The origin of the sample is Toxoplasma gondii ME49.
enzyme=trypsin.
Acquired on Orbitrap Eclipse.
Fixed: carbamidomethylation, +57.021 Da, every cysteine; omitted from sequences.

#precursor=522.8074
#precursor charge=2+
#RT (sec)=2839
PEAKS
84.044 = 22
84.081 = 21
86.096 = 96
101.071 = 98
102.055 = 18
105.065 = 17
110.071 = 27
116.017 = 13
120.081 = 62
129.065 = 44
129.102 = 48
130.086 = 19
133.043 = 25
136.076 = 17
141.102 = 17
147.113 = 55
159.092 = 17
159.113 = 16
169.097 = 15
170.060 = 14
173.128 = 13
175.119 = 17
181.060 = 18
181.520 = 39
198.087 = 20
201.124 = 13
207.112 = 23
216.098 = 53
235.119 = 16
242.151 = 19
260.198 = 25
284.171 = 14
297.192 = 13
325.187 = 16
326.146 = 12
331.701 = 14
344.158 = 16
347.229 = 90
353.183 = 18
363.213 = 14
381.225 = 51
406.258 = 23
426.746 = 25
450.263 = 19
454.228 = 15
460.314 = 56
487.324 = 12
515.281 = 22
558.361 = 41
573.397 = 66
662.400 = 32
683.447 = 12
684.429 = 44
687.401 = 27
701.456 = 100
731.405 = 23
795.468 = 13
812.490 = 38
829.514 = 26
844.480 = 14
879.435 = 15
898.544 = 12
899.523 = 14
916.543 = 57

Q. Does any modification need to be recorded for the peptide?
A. No modification to report.

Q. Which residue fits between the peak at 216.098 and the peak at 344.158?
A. The two peaks differ by 128.060; this matches glutamine (Q), residue mass 128.059.

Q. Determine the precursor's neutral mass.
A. Take the m/z, subtract 1.00728, multiply what remains by 2, and you get 1043.600 Da.

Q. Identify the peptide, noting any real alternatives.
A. GASQQLLSLK
Posterior probability: 99%

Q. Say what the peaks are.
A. imm Q-NH3 = 84.04; imm K-NH3 = 84.08; imm L/I = 86.10; a2 = 101.07; b2 = 129.07; y1-H2O = 129.10; y1-NH3 = 130.09; y1 = 147.11; int(LS-CO) = 173.13; b3-H2O = 198.09; int(LS) = 201.12; b3 = 216.10; int(QL) = 242.15; y2 = 260.20; b4-H2O = 326.15; b4 = 344.16; y3 = 347.23; y7-H2O++ = 406.26; y8-NH3++ = 450.26; y4 = 460.31; y5 = 573.40; y6-H2O = 683.45; y6-NH3 = 684.43; y6 = 701.46; y7-NH3 = 812.49; y7 = 829.51; y8-H2O = 898.54; y8-NH3 = 899.52; y8 = 916.54

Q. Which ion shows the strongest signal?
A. The signal at m/z 701.456 is annotated y6: the last 6 residues (QLLSLK), charge 1+.